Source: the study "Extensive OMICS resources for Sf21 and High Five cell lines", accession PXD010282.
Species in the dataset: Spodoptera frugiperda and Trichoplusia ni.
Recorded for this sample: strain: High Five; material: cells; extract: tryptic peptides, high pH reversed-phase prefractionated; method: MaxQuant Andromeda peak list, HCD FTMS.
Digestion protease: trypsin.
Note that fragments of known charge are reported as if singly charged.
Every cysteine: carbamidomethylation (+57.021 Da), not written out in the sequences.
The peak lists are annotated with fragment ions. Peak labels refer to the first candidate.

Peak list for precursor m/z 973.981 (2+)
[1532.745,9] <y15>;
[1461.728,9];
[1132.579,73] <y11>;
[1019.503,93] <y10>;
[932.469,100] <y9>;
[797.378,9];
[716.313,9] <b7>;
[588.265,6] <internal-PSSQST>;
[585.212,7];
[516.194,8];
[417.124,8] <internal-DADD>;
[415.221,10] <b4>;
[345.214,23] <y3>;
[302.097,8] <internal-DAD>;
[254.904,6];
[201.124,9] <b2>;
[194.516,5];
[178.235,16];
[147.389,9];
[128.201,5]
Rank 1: LSVDADDVLSPSSQSTPTK
Conf.: 90%
Formula: C81H135N21O34
Calculated mass: 1945.9480 Da
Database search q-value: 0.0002
Neutral mass: 1945.947 Da
Stretches of unproven order: L1-S2, V3-D4, A5-D7, P11-T16, P17-K19